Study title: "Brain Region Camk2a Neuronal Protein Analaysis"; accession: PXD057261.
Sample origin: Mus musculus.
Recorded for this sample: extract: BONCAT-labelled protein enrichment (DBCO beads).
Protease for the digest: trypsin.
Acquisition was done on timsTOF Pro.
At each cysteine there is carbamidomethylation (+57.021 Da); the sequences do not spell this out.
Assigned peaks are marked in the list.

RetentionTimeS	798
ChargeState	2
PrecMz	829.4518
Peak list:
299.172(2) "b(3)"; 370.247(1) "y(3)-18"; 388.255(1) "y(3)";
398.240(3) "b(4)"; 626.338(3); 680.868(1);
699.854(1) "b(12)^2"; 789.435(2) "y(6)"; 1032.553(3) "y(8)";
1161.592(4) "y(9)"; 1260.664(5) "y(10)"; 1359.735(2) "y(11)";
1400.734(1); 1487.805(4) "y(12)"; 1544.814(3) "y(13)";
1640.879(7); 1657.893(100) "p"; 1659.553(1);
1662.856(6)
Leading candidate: LGQVVEDKQCIQLK
Conf.: 0.99
Could also be: n/a
Modifications: only the fixed ones
Mass error: +1.3 ppm
Explained intensity: 87%
Backbone bonds with an ion: 9 of 13
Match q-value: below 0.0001
Measured neutral mass: 1656.889 Da
Order taken from the database: D7-K8, Q9-I11, L13-K14